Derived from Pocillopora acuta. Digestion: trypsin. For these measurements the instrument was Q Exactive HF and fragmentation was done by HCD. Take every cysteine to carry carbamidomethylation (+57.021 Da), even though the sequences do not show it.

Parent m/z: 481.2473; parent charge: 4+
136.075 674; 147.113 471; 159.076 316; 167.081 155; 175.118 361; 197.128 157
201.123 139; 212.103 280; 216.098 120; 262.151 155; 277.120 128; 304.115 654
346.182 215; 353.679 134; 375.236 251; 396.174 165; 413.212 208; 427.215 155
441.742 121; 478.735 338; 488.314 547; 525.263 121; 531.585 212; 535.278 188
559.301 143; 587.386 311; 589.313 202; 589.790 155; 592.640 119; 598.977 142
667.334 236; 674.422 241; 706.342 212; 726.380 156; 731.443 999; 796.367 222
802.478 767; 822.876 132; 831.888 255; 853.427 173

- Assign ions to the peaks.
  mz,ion
147.11,y1+
589.31,y5+
726.38,y6+
478.74,y8++
535.28,y9++
706.34,b5+
353.68,b5++
853.43,b6+
427.22,b6++
667.33,b10++
796.37,b12++
831.89,b13++
559.30,b4-H2O+
589.79,b9-H2O++
822.88,b13-H2O++
136.08,immonium Y

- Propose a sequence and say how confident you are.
  1. RKYEEFITEHEEAIK | 99%
Further peaks fit a co-eluting peptide: ASAGSVLISR, 2+, precursor 480.78. Ions: b2+ 159.08, y1+ 175.12, y2+ 262.15, y3+ 375.24, y4+ 488.31, y5+ 587.39, y6+ 674.42, y7+ 731.44, y8+ 802.48